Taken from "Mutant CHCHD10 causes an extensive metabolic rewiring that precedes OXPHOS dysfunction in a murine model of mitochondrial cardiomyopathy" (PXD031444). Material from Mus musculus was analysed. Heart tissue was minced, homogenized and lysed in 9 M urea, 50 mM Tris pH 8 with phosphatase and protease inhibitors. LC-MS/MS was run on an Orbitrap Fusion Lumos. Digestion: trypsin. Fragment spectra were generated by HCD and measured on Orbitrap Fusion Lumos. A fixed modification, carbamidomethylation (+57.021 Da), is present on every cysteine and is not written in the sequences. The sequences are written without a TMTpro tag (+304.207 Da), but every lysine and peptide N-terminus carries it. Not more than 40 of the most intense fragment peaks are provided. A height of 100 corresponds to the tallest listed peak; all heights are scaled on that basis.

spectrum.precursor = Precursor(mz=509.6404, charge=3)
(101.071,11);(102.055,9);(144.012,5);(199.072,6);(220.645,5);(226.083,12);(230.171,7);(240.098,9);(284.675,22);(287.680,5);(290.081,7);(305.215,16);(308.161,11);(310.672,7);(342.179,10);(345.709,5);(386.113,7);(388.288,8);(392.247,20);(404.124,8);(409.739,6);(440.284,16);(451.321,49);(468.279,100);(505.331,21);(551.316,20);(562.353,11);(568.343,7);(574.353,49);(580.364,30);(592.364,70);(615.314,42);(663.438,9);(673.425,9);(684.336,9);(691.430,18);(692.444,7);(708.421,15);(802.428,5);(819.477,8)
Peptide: SISVQQEK
Est. probability: 99%
Alternatives: -
Modified residues: only the fixed ones; Elemental formula: C54[13C]14H117N13[15N]4O21; Mass error: +2.1 ppm; Explained intensity: 65%; From protein: ATP synthase peripheral stalk subunit b, mitochondrial (Atp5pb, Q9CQQ7); Organism: Mus musculus; Precursor neutral mass: 1525.899 Da; Order not fixed by the main ion series: none
Peak annotations: 101.071 immonium Q; 102.055 immonium E; 305.215 cleaved tag; 345.709 y3-H2O++; 392.247 b1; 409.739 y4-H2O++; 451.321 y1; 468.279 y5++; 505.331 b2; 562.353 y2-H2O; 574.353 b3-H2O; 580.364 y2; 592.364 b3; 663.438 a4; 673.425 b4-H2O; 691.430 b4; 708.421 y3